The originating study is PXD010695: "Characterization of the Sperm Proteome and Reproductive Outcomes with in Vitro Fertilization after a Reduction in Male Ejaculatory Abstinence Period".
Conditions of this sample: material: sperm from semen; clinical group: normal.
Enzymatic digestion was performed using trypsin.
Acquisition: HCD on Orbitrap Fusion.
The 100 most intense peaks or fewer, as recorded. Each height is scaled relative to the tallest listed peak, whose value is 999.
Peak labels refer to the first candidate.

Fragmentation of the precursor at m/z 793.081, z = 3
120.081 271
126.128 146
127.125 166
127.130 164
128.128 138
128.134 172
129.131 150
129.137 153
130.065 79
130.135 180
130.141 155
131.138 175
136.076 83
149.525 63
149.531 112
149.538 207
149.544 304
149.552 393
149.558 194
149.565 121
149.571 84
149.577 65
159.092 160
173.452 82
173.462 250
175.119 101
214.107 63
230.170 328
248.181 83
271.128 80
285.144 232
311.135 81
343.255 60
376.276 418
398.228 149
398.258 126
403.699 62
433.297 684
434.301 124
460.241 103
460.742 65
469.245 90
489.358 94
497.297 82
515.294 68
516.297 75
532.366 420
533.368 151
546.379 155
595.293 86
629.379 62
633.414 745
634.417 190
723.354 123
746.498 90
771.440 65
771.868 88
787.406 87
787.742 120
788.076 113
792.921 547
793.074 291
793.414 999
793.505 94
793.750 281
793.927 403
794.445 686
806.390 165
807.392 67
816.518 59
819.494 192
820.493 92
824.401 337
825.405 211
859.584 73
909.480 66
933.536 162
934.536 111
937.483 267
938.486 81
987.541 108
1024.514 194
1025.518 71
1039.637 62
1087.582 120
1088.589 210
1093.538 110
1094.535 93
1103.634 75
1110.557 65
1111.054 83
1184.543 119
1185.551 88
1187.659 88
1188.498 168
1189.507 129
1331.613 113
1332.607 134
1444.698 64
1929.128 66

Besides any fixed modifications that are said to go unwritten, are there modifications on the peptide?
Yes, it carries a TMT 6/10/11-plex tag on the N-terminus, carbamidomethylation on C8 and a TMT 6/10/11-plex tag on K16.

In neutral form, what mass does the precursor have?
2376.221 Da, which is the difference m/z − 1.00728 multiplied by 3.

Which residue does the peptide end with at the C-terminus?
Residue: lysine (K).

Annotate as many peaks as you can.
376.276 is y1+, 433.297 is y2+, 532.366 is y3+, 633.414 is y4+, 819.494 is y5+, 933.536 is y6+, 595.293 is b3+, 723.354 is b4+, 824.401 is b5+, 937.483 is b6+, 1024.514 is b7+, 1184.543 is b8+, 1331.613 is b9+, 1444.698 is b10+, 806.390 is b5-H2O+, 787.406 is p-NH3+++, 120.081 is F immonium, 136.076 is Y immonium, 159.092 is W immonium, 230.170 is intact tag, 126.128 is tag reporter, 127.125 is tag reporter, 127.130 is tag reporter, 128.128 is tag reporter, 128.134 is tag reporter, 129.131 is tag reporter, 129.137 is tag reporter, 130.135 is tag reporter, 130.141 is tag reporter, 131.138 is tag reporter, 434.301 is y2+ M+1, 533.368 is y3+ M+1, 634.417 is y4+ M+1, 787.742 is p-NH3+++ M+1, 788.076 is p-NH3+++ M+2, 807.392 is b5-H2O+ M+1, 820.493 is y5+ M+1, 825.405 is b5+ M+1, 934.536 is y6+ M+1, 938.486 is b6+ M+1, 1025.518 is b7+ M+1, 1185.551 is b8+ M+1, 1332.607 is b9+ M+1

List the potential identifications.
[TMT6plex]-YSDQTISC[Carbamidomethyl]FLNWTVGK[TMT6plex]
Est. probability: 99%
Lower-ranked matches: none

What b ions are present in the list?
b3, b4, b5, b6, b7, b8, b9 and b10.

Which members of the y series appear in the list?
y1, y2, y3, y4, y5 and y6.